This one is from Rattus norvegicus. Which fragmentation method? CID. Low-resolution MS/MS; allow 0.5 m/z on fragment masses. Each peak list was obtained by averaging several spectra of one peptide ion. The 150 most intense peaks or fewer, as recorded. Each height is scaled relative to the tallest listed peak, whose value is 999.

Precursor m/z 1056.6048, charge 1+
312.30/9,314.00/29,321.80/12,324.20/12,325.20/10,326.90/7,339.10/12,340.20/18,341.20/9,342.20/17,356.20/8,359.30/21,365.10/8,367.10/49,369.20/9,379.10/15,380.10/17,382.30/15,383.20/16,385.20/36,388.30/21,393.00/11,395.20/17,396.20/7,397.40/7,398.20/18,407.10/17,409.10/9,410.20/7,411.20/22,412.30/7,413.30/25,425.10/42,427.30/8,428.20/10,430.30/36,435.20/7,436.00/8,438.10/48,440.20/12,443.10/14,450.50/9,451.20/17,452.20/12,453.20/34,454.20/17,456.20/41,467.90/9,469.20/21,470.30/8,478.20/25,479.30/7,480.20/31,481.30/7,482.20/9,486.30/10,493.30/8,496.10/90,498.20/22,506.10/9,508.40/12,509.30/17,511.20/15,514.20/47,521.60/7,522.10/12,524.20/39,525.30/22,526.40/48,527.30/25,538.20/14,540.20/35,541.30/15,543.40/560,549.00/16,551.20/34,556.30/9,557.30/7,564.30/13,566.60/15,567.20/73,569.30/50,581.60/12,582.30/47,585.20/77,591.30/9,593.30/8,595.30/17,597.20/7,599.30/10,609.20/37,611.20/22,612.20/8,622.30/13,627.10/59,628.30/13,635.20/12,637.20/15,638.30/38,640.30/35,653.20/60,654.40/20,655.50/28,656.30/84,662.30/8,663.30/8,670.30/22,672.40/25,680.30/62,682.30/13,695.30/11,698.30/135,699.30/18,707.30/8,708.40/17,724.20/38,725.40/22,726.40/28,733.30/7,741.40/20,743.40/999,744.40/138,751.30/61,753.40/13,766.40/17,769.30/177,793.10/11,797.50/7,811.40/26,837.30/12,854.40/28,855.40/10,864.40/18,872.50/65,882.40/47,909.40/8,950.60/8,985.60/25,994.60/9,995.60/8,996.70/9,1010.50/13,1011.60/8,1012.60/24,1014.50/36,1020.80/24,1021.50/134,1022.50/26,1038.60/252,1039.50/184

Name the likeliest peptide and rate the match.
ALEAELAALR (0.99)

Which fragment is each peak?
543.40 y5; 743.40 y7; 698.30 b7; 769.30 b8; 496.10 b5-H2O; 1038.60 precursor-H2O; 699.30 b7 M+1; 744.40 y7 M+1

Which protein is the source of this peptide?
Alpha-internexin (Ina, P23565), residues 121 to 130.